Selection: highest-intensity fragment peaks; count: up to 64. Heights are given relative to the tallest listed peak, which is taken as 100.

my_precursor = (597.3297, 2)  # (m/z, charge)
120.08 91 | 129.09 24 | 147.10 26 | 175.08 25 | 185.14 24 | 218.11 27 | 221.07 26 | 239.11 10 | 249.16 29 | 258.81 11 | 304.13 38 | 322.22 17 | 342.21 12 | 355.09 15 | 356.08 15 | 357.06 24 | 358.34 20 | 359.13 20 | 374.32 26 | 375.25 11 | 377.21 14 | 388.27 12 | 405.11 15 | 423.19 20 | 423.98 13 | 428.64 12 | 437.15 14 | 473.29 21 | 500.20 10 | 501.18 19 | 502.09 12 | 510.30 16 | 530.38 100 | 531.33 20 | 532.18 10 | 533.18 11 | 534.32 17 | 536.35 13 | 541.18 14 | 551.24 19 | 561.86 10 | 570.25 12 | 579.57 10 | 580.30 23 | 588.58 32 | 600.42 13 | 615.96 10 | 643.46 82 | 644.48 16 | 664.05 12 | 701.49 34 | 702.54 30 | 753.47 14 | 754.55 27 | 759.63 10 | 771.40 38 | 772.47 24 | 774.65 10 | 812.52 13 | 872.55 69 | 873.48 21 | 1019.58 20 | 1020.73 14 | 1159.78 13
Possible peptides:
#1 SSFTQIGVGVAK (99%)
Calculated mass: 1192.6452 Da
Bond coverage: 8 of 11
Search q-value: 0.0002
Protein: SCP-like extracellular (Ccel_1426, B8I1I2)
Marked peaks:
120.08: F immonium
129.09: y1-H2O
147.10: y1 or a2
175.08: b2
218.11: y2
304.13: b3-H2O
322.22: b3 or y7^2
374.32: y4
405.11: b4-H2O
423.19: b4
473.29: y5
510.30: y10^2
530.38: y6
531.33: y6 M+1
533.18: b5-H2O
534.32: b5-NH3
551.24: b5
588.58: precursor-H2O^2
643.46: y7
644.48: y7 M+1
771.40: y8
772.47: y8 M+1
872.55: y9
873.48: y9 M+1
1019.58: y10
1020.73: y10 M+1

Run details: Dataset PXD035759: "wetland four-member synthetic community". The sample: organism: Ruminiclostridium cellulolyticum + Desulfovibrio vulgaris + Methanospirillum hungatei + Methanosaeta concilii; strain: H10 + Hildenborough + JF-1 + GP6; material: cells (quad-culture cell pellet); medium: modified VM medium with 10 g/L cellulose. The proteins underwent trypsin digestion. Measured on LTQ Orbitrap Elite (HCD). Expect fragment mass errors of up to 0.5 m/z.